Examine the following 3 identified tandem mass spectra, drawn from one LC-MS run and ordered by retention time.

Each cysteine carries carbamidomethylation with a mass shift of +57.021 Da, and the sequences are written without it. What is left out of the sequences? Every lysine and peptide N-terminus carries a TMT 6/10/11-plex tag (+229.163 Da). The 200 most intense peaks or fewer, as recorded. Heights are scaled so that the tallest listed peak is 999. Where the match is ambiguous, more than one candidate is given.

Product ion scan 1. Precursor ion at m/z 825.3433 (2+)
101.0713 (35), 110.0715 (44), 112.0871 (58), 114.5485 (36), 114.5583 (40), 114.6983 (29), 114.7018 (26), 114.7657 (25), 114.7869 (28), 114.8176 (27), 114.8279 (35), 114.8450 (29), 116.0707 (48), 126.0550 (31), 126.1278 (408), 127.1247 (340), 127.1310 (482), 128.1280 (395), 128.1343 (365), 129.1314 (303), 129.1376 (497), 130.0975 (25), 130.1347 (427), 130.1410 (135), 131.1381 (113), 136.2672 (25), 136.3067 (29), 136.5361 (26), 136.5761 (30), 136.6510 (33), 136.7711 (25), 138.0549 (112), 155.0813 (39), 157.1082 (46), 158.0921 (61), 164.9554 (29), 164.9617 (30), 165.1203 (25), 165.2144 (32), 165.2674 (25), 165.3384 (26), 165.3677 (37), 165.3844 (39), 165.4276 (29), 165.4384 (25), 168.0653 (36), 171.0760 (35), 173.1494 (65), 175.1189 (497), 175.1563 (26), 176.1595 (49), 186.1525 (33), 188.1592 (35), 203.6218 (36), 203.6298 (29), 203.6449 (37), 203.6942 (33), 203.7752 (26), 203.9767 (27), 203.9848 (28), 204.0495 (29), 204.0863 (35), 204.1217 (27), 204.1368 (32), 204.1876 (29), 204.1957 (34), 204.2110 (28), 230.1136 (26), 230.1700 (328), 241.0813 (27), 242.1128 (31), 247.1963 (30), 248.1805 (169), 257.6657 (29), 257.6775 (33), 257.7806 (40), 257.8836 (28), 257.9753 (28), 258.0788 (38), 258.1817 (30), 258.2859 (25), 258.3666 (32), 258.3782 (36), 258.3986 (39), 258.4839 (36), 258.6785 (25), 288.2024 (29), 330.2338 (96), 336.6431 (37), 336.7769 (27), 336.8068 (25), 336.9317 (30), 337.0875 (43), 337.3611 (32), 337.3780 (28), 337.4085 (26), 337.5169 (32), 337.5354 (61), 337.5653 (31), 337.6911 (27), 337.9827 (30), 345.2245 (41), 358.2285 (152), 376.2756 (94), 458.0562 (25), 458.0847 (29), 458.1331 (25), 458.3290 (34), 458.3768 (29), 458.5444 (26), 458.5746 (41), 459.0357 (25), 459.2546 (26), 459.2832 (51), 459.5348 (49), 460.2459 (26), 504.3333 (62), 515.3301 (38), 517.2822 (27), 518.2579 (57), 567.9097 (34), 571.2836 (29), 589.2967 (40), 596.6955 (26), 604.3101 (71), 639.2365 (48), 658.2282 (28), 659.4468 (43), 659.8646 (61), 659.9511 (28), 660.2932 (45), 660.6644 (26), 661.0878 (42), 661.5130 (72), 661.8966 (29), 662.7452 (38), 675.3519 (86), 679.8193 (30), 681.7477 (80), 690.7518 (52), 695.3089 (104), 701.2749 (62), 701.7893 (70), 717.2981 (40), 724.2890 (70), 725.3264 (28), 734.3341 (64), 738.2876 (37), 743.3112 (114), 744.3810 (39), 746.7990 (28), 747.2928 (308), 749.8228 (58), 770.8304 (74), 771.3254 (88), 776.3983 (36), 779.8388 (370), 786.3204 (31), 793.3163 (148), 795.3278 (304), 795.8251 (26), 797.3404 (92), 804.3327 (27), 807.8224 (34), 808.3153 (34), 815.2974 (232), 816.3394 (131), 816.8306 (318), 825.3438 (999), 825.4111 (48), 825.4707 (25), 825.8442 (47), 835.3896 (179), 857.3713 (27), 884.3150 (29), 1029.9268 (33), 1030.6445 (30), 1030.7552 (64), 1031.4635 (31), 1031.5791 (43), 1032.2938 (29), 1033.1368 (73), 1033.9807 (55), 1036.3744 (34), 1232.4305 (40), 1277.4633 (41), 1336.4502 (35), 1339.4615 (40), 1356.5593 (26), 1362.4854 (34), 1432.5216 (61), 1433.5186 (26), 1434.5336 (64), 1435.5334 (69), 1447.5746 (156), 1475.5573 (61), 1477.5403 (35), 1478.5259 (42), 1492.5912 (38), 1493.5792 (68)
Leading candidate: QCCDCCGLGLR and a sodium ion in place of a proton (+21.982 Da), position not fixed by the fragments [fairly confident]
Peak annotations:
mz,ion
101.0713,immonium Q
112.0871,immonium R-NH3
126.1278,reporter
127.1247,reporter
127.1310,reporter
128.1280,reporter
128.1343,reporter
129.1314,reporter
129.1376,reporter
130.1347,reporter
130.1410,reporter
131.1381,reporter
157.1082,y1-H2O
158.0921,y1-NH3
175.1189,y1
230.1700,intact tag
288.2024,y2
330.2338,a1
345.2245,y3
358.2285,b1
515.3301,y5
518.2579,b2
815.2974,b4
816.3394,prec-H2O²⁺
816.8306,prec-NH3²⁺
825.3438,prec²⁺
825.8442,prec²⁺ isotope
835.3896,y7
1362.4854,b9
1447.5746,a10
1475.5573,b10

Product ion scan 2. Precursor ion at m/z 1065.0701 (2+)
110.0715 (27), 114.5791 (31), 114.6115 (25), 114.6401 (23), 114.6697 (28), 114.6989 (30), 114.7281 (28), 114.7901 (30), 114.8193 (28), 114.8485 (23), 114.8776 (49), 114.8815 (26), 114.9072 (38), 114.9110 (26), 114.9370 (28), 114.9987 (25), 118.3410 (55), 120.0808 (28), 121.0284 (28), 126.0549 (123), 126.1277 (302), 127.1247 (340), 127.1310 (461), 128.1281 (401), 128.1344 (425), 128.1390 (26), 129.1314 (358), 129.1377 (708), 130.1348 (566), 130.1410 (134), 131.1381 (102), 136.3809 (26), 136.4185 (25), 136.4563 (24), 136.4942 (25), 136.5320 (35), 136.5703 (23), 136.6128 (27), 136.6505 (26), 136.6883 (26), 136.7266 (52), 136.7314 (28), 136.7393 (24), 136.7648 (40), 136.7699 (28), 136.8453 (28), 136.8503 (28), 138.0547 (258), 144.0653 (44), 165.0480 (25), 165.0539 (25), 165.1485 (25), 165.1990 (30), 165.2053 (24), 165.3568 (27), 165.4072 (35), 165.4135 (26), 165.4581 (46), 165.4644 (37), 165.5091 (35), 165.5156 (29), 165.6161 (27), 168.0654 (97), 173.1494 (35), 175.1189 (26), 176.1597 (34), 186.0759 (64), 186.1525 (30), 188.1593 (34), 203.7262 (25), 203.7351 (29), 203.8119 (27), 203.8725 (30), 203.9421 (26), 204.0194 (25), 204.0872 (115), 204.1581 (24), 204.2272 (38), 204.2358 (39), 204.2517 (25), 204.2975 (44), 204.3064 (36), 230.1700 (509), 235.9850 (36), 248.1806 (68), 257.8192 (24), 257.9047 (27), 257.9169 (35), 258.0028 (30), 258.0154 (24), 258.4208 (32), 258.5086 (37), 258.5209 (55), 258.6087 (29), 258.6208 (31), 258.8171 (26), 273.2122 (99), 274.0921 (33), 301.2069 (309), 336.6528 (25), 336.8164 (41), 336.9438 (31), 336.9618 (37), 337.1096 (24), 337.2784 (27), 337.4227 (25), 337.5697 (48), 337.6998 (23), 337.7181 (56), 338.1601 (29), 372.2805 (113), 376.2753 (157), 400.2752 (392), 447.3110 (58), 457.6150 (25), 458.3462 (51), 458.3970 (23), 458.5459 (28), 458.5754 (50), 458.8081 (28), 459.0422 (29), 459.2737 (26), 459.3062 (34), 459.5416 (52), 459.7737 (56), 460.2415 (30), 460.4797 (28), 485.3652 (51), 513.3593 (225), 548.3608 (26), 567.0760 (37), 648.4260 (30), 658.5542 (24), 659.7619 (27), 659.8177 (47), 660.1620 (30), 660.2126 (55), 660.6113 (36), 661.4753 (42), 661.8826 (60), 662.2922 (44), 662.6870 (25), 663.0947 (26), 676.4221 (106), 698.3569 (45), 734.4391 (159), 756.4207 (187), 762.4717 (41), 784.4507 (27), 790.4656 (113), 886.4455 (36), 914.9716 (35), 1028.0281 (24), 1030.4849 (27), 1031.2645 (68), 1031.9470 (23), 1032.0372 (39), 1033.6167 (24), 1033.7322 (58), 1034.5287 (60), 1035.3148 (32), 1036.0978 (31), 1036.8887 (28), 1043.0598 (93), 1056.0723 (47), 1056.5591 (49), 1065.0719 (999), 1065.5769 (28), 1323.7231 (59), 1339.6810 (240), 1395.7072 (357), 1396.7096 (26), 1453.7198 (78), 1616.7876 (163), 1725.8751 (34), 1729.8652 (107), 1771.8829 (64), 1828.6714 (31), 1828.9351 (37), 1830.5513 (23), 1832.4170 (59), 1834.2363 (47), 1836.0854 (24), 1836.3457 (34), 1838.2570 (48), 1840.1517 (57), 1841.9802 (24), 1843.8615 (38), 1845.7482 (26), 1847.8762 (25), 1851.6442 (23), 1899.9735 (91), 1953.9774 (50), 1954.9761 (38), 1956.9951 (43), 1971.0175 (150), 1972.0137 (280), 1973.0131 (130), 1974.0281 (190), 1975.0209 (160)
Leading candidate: AVIYNPATQADWTAK with a sodium ion in place of a proton (+21.982 Da); the site is not settled [fairly confident]
Peak annotations:
mz,ion
126.1277,reporter
127.1247,reporter
127.1310,reporter
128.1281,reporter
128.1344,reporter
128.1390,reporter
129.1314,reporter
129.1377,reporter
130.1348,reporter
130.1410,reporter
131.1381,reporter
230.1700,intact tag
273.2122,a1
301.2069,b1
337.1096,internal QAD[+21.9819]
372.2805,a2
376.2753,y1
400.2752,b2
447.3110,y2
485.3652,a3
513.3593,b3
548.3608,y3
648.4260,a4
676.4221,b4
734.4391,y4
762.4717,a5
790.4656,b5
914.9716,y14²⁺
1056.0723,prec-H2O²⁺
1056.5591,prec-NH3²⁺
1065.0719,prec²⁺
1065.5769,prec²⁺ isotope
1339.6810,y10
1395.7072,b11
1396.7096,b11 isotope
1453.7198,y11
1616.7876,y12
1729.8652,y13
1828.9351,y14

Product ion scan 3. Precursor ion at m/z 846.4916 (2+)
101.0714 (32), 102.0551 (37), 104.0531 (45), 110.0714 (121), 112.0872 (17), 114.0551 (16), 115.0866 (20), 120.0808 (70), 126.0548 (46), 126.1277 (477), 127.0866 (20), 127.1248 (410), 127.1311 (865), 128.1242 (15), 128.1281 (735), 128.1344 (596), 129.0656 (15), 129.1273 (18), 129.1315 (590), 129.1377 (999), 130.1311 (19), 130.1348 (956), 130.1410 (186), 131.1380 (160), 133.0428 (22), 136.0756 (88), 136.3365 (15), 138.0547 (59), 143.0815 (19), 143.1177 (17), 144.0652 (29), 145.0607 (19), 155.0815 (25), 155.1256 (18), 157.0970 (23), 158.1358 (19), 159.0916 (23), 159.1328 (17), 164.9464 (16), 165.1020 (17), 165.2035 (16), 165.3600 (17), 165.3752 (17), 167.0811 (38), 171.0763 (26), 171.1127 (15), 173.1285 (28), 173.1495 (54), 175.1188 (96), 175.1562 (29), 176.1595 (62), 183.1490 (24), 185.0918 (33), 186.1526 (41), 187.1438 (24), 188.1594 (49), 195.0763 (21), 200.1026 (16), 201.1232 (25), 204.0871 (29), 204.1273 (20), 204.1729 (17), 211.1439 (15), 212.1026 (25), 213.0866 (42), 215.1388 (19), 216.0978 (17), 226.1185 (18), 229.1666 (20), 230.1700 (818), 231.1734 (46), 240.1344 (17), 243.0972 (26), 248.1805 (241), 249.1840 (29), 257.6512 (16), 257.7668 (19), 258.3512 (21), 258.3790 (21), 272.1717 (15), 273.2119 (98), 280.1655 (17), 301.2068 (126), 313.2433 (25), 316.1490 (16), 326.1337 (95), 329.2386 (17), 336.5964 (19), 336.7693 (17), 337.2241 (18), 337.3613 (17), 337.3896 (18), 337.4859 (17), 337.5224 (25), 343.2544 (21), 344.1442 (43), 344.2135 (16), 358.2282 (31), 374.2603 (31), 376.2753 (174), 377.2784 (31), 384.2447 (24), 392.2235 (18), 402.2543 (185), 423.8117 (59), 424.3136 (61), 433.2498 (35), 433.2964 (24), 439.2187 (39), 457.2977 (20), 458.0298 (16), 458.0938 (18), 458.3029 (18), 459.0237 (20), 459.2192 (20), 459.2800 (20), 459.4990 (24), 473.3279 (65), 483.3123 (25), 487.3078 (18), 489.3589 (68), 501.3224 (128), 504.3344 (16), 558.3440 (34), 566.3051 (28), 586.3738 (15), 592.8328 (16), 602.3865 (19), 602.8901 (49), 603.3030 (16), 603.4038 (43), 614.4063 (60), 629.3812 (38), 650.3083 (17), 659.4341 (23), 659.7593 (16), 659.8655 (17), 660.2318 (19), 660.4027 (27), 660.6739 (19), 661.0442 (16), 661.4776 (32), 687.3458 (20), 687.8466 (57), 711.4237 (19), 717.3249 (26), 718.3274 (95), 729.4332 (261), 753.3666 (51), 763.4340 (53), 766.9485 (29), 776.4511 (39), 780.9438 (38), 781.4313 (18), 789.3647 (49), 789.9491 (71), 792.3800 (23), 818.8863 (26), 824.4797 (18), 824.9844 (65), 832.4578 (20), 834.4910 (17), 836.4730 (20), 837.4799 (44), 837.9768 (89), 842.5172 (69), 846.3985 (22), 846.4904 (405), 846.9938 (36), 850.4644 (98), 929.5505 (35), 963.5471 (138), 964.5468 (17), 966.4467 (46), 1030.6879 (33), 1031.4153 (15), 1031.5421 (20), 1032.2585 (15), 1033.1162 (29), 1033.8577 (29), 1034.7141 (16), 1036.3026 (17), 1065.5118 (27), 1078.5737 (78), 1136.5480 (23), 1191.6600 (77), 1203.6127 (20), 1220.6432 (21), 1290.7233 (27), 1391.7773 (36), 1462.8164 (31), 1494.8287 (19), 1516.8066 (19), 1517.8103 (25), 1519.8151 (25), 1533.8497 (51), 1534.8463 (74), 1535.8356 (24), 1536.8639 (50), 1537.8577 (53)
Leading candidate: ATVLDLSCNKL [confident]
Peak annotations:
mz,ion
126.1277,reporter
127.1248,reporter
127.1311,reporter
128.1242,reporter
128.1281,reporter
128.1344,reporter
129.1273,reporter
129.1315,reporter
129.1377,reporter
130.1311,reporter
130.1348,reporter
130.1410,reporter
131.1380,reporter
133.0428,immonium C(cam)
230.1700,intact tag
231.1734,intact tag isotope
273.2119,a1
301.2068,b1
316.1490,internal DLS
374.2603,a2
384.2447,b2-H2O
402.2543,b2
473.3279,a3
483.3123,b3-H2O
489.3589,y2
501.3224,b3
586.3738,y3-NH3
603.4038,y3
614.4063,b4
711.4237,b5-H2O
729.4332,b5
763.4340,y4
780.9438,b10²⁺
832.4578,y5-H2O
837.4799,prec-H2O²⁺
837.9768,prec-NH3²⁺
842.5172,b6
846.4904,prec²⁺
846.9938,prec²⁺ isotope
850.4644,y5
929.5505,b7
963.5471,y6
964.5468,y6 isotope
1078.5737,y7
1191.6600,y8
1203.6127,b9
1290.7233,y9
1391.7773,y10

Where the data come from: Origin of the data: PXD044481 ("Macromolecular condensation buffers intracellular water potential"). The specimen is from Mus musculus. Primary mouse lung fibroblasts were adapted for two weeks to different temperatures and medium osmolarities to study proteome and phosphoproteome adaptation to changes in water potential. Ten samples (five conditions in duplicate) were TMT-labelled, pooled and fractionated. Sample conditions: material: primary lung fibroblasts; tmt channels: control, hypoosmotic, hyperosmotic, low temperature, high temperature (duplicates) mixed in one run. Digested with trypsin. The instrument was Q Exactive, and the fragmentation method was HCD.